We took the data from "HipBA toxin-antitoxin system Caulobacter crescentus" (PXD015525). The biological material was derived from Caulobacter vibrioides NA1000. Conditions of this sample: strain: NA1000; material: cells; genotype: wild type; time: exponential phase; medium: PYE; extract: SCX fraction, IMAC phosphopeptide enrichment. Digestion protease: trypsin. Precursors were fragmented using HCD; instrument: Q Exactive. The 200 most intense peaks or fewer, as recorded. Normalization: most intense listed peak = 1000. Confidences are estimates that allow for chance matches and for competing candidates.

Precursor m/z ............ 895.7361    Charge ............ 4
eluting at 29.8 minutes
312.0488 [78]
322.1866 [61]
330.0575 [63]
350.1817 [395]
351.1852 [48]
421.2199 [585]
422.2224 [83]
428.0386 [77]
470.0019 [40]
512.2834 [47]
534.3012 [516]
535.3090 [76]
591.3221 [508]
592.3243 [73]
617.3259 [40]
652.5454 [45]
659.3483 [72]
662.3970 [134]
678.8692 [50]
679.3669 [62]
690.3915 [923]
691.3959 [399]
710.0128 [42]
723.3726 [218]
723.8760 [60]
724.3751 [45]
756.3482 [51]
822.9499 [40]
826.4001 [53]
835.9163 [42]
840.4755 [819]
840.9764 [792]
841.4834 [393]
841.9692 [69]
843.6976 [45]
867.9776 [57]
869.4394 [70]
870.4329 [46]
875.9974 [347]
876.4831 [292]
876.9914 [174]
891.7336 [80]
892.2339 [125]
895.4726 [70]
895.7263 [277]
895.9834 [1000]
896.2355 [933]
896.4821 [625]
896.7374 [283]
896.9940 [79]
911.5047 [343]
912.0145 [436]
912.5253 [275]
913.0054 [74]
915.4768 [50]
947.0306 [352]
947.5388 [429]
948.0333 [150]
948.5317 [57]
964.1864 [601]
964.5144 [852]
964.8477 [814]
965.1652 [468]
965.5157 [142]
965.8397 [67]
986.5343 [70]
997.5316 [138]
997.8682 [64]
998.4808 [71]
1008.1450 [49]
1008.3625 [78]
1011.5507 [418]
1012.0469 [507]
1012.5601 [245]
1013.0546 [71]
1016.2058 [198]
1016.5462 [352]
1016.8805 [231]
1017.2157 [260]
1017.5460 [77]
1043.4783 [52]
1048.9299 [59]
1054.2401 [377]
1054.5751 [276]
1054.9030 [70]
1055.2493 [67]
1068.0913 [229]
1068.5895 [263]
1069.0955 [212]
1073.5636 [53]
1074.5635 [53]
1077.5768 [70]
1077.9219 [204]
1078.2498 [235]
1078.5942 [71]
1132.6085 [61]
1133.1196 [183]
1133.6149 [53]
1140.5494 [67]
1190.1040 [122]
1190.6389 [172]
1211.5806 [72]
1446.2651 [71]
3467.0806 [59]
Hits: {"(fo)-IAHALGVPAGASKDEIEAAAPLIPIVTSGDRIQDR": "40%", "something unlisted": "60%"}
Ion assignments: 895.9834 p⁴⁺+i, 896.2355 p⁴⁺+2i, 690.3915 b7, 964.5144 y28³⁺+i, 840.4755 y15²⁺, 964.8477 y28³⁺+2i, 840.9764 y15²⁺+i, 896.4821 p⁴⁺+3i, 964.1864 y28³⁺, 421.2199 b4, 534.3012 b5, 591.3221 b6, 1012.0469 y19²⁺+i, 965.1652 b30³⁺, 912.0145 y17²⁺+i, 947.5388 y18²⁺+i, 1011.5507 y19²⁺, 691.3959 b7+i, 350.1817 b3, 841.4834 y15²⁺+2i, 947.0306 y18²⁺, 1016.5462 y30³⁺+i, 875.9974 y16²⁺, 911.5047 y17²⁺, 895.7263 p⁴⁺, 1068.5895 y20²⁺+i, 1017.2157 y30³⁺+3i, 1016.8805 y30³⁺+2i, 1068.0913 y20²⁺, 723.3726 b15²⁺, 1069.0955 y20²⁺+2i, 1016.2058 y30³⁺, 948.0333 y18²⁺+2i, 662.3970 a7, 1190.1040 y22²⁺, 422.2224 b4+i, 535.3090 b5+i, 592.3243 b6+i, 1077.5768 y32³⁺, 986.5343 b11, 679.3669 y12²⁺+i, 1132.6085 y21²⁺, 322.1866 a3, 723.8760 b15²⁺+i, 948.5317 y18²⁺+3i, 1073.5636 b12, 1074.5635 b12+i, 678.8692 y12²⁺, 915.4768 b19²⁺, 351.1852 b3+i, 512.2834 PAGASK internal, 724.3751 b15²⁺+2i, 835.9163 b17-NH3²⁺